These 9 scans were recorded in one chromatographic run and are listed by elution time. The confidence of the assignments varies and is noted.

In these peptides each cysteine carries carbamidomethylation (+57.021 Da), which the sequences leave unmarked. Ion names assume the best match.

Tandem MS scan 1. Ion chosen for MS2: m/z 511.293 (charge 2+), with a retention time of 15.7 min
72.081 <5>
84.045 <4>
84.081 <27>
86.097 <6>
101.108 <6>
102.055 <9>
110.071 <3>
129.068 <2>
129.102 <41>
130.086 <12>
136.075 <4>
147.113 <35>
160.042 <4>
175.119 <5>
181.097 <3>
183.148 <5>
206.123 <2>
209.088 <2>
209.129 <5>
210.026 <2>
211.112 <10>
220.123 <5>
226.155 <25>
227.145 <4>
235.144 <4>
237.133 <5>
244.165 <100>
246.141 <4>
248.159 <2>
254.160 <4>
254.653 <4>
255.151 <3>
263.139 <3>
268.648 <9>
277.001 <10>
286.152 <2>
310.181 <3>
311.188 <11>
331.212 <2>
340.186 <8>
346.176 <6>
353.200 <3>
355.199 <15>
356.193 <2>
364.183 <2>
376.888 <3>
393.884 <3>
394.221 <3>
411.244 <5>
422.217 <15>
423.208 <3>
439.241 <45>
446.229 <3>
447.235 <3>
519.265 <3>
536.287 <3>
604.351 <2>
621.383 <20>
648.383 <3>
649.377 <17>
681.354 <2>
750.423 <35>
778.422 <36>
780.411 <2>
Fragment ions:
147.113  y1
244.165  y2
254.160  b2
311.188  b3
439.241  b4
220.123  b4++
536.287  b5
268.648  b5++
649.377  b6
778.422  b7
129.102  y1-H2O
130.086  y1-NH3
226.155  y2-H2O
355.199  y3-H2O
750.423  y7-H2O
237.133  b2-NH3
422.217  b4-NH3
519.265  b5-NH3
411.244  a4
621.383  a6
340.186  internal-PLE
84.045  imm E-H2O
84.081  imm K-NH3
86.097  imm L/I
101.108  imm K
102.055  imm E
Sequence: [Delta:H(2)C(2)]-ARGQPLEPK
Confidence in the match: fairly confident, 85%
Theoretical neutral mass: 1020.5716 Da | Measured neutral mass: 1020.571 Da

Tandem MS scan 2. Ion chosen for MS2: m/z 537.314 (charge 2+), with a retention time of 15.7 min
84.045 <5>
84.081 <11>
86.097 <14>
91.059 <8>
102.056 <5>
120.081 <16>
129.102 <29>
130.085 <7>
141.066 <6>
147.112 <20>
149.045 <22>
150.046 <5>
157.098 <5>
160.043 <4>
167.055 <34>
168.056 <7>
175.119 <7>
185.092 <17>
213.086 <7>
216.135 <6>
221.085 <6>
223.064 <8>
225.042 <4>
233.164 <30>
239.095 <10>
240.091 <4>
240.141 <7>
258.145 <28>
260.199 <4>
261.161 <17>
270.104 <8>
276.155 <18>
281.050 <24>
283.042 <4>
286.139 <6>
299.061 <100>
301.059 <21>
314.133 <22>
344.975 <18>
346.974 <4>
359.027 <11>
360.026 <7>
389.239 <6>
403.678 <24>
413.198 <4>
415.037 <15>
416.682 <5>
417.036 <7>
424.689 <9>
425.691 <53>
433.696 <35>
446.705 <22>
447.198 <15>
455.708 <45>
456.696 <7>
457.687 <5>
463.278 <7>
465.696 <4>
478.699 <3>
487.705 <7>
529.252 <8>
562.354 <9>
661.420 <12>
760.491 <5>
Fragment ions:
147.112  y1
562.354  y5
661.420  y6
760.491  y7
185.092  b2
314.133  b3
413.198  b4
129.102  y1-H2O
130.085  y1-NH3
157.098  a2
286.139  a3
84.045  imm E-H2O
84.081  imm K-NH3
102.056  imm E
Sequence: [Delta:H(2)C(2)]-TGEVVVTSKK
Confidence in the match: doubtful, 35%
Measured neutral mass: 1072.613 Da

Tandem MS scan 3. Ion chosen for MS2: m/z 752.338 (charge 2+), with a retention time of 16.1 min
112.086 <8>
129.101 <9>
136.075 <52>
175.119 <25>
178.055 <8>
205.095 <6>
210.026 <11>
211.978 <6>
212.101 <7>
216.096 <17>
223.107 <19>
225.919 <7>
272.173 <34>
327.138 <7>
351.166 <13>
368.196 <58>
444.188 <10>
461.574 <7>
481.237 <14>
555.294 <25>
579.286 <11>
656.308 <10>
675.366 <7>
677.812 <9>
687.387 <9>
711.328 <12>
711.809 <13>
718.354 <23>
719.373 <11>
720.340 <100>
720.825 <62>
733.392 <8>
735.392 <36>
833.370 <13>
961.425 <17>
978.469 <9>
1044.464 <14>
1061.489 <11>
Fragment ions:
175.119  y1
272.173  y2
735.392  y6
368.196  y6++
978.469  y8
216.096  b3
555.294  y5-NH3
718.354  y6-NH3
481.237  y8-NH3++
720.340  parent-CH4SO++
112.086  imm R-NH3
136.075  imm Y
Sequence: AGSYM[Oxidation]QDYGSRPR
Confidence in the match: leaning, 75%
Measured neutral mass: 1502.661 Da

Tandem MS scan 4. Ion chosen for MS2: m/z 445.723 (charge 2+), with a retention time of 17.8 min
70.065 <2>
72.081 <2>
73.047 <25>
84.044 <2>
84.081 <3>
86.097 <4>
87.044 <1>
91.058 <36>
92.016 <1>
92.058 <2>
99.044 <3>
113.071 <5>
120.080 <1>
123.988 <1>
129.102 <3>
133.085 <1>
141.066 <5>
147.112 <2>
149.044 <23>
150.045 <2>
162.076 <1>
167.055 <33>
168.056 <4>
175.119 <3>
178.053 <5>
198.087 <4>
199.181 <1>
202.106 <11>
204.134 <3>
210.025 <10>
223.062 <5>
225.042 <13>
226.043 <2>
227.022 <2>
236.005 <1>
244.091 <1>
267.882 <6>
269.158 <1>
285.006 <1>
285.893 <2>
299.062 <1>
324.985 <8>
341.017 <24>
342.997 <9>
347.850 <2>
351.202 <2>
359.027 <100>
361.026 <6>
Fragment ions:
147.112  y1
204.134  y2
351.202  y3
84.044  b1
141.066  b2
198.087  b3
129.102  y1-H2O
113.071  a2
72.081  imm V
84.081  imm K-NH3
120.080  imm F
Sequence: [Delta:H(2)C(2)]-GGGVNEFGK
Confidence in the match: tentative, 40%
Measured neutral mass: 889.431 Da

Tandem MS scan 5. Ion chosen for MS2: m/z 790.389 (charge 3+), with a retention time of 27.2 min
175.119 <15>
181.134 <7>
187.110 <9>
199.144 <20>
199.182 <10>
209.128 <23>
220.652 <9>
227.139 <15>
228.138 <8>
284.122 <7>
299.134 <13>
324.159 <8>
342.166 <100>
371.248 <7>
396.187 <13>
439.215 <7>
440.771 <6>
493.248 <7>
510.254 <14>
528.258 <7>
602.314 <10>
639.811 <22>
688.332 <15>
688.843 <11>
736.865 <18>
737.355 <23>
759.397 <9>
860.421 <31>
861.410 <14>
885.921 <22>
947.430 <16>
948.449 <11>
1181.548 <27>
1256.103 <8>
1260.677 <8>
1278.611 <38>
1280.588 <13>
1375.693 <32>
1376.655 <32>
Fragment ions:
175.119  y1
860.421  y8
1181.548  y11
1278.611  y12
639.811  y12++
1375.693  y13
688.332  y13++
736.865  y14++
885.921  y18++
227.139  b2
342.166  b3
528.258  b5
209.128  b2-H2O
324.159  b3-H2O
510.254  b5-H2O
948.449  b20-H2O++
199.144  a2
299.134  internal-PSGG
396.187  internal-PSGGP
Sequence: [Acetyl]-LADVSAPSGGPPPPHSPYSGPPSR
Confidence in the match: tentative, 40%
Measured neutral mass: 2368.145 Da

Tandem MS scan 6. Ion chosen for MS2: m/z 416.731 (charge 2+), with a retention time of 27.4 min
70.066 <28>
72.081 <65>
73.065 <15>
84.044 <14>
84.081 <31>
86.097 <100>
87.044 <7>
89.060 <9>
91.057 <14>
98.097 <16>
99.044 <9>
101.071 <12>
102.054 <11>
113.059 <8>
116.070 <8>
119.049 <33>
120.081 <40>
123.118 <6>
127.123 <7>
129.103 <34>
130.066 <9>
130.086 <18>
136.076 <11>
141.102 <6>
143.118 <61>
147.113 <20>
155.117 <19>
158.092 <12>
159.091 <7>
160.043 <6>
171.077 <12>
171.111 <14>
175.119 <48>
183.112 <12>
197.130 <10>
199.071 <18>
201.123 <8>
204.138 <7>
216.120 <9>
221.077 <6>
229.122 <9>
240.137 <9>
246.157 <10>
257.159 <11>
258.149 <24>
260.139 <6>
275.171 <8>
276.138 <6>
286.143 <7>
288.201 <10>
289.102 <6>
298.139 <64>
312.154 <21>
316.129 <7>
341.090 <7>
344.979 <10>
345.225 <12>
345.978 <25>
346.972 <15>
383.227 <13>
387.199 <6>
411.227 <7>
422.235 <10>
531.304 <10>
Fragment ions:
147.113  y1
275.171  y2
422.235  y3
183.112  b2
298.139  b3
411.227  b4
129.103  y1-H2O
130.086  y1-NH3
257.159  y2-H2O
258.149  y2-NH3
98.097  a1
155.117  a2
383.227  a4
72.081  imm V
84.044  imm Q-NH3
84.081  imm K-NH3
86.097  imm L/I
101.071  imm Q
120.081  imm F
Sequence: [Delta:H(2)C(2)]-VGDLFQK
Confidence in the match: fairly confident, 85%
Theoretical neutral mass: 831.4491 Da | Protein's organism: Mus musculus | Measured neutral mass: 831.447 Da

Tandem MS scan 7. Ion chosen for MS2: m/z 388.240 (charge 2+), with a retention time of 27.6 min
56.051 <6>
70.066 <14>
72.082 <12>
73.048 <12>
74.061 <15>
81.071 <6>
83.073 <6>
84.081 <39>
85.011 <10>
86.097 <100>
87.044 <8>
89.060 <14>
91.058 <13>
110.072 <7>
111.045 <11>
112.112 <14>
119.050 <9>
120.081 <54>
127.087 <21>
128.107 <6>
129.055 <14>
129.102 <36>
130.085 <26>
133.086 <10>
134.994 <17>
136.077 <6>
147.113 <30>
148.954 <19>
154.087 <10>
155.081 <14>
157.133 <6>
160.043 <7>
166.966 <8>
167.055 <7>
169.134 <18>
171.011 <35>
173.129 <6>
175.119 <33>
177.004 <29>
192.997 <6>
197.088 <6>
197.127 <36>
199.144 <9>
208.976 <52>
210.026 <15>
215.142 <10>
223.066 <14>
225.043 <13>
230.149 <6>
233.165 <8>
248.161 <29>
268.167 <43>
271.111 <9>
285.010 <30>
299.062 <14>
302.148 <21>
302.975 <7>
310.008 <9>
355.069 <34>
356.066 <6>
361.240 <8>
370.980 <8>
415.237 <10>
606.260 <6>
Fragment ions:
147.113  y1
248.161  y2
361.240  y3
197.127  b2
268.167  b3
415.237  b4
129.102  y1-H2O
130.085  y1-NH3
230.149  y2-H2O
112.112  a1
169.134  a2
74.061  imm T
84.081  imm K-NH3
86.097  imm L/I
120.081  imm F
Sequence: [Delta:H(2)C(2)]-LGAFITK
Confidence in the match: fairly confident, 90%
Theoretical neutral mass: 774.4640 Da | Protein's organism: Mus musculus | Measured neutral mass: 774.465 Da

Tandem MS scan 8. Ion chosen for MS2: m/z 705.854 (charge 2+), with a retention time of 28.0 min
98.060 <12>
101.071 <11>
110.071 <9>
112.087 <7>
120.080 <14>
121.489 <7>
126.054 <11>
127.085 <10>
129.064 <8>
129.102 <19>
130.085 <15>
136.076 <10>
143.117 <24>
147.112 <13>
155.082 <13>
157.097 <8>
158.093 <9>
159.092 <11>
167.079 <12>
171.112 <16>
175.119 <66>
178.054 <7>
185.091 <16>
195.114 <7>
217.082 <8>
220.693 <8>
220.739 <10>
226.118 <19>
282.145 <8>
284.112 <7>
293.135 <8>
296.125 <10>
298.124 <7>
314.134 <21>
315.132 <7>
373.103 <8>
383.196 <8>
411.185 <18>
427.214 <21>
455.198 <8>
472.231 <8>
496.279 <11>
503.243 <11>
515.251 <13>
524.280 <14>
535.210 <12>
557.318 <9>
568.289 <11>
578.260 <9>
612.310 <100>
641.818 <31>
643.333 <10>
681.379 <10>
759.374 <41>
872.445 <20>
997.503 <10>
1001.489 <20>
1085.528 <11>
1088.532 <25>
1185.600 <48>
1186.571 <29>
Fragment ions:
175.119  y1
515.251  y5
612.310  y6
759.374  y7
872.445  y8
1001.489  y9
1088.532  y10
1185.600  y11
641.818  y12++
129.064  b2
226.118  b3
158.093  y1-NH3
101.071  a2
127.085  internal-PG-CO
155.082  internal-PG
157.097  internal-PS-CO
167.079  internal-PS-H2O
185.091  internal-PS
195.114  internal-PP
217.082  internal-SE
282.145  internal-PPS
296.125  internal-PSE-H2O
314.134  internal-PSE
411.185  internal-PPSE
427.214  internal-PSEL
112.087  imm R-NH3
120.080  imm F
Sequence: GAPPSELFPGPGER
Confidence in the match: confident, 99%
Theoretical neutral mass: 1409.6939 Da | Protein's organism: Mus musculus | Measured neutral mass: 1409.693 Da | Cleavage: one end was not made by the enzyme

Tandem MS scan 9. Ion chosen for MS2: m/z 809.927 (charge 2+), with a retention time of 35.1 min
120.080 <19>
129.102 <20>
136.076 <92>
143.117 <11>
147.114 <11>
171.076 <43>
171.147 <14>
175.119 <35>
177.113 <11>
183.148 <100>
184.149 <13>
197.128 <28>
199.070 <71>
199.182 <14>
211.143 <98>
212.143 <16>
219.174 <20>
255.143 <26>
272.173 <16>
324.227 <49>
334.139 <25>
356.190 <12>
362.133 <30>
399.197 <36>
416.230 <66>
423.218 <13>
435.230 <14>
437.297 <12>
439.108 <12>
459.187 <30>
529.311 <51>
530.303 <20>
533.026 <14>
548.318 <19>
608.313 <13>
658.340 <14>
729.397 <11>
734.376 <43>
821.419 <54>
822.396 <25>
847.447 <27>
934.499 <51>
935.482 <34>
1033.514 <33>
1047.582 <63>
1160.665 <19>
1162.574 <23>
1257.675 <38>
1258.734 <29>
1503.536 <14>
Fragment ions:
175.119  y1
416.230  y4
529.311  y5
658.340  y6
821.419  y7
934.499  y8
1047.582  y9
1160.665  y10
199.070  b2
362.133  b3
459.187  b4
399.197  y4-NH3
171.076  a2
334.139  a3
183.148  internal-PI-CO
211.143  internal-PI
324.227  internal-PII
136.076  imm Y
184.149  internal-PI-CO iso1
Sequence: [Delta:H(2)C(2)]-DGYPIILYEIPSGR
Confidence in the match: fairly confident, 85%
Theoretical neutral mass: 1617.8403 Da | Protein's organism: Mus musculus | Measured neutral mass: 1617.839 Da

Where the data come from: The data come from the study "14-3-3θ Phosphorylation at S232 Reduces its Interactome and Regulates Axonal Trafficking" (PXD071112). This sample is of Mus musculus origin. Recorded for this sample: material: cerebral cortex; genotype: 14-3-3θ S232A knock-in; sex: male; time: 3 months of age; extract: anti-14-3-3θ immunoprecipitation. The digestion used trypsin. Instrument: LTQ Orbitrap Velos, HCD.